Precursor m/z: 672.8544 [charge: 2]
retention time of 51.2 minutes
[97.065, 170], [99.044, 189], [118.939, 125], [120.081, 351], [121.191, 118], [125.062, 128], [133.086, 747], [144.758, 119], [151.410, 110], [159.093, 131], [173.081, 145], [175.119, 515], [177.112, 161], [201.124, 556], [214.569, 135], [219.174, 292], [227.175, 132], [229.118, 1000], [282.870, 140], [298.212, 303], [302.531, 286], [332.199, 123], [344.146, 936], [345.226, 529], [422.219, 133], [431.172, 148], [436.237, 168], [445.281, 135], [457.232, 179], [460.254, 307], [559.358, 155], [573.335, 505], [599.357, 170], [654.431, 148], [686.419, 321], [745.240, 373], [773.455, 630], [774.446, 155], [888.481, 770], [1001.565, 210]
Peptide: [Formyl]-SLDLDSIIDAVR (moderate); or S[Formyl]LDLDSIIDAVR (very weak)
Observed mass: 1343.694 Da
Fragment ions for the leading candidate:
y1 175.119
a2 201.124
int. II 227.175
b2 229.118
b3 344.146
y3 345.226
y8-NH3^2 436.237
b4 457.232
y4 460.254
y5 573.335
y6 686.419
y7 773.455
y8 888.481
y9 1001.565

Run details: enzyme=trypsin. Run on Q Exactive HF, fragmented with HCD.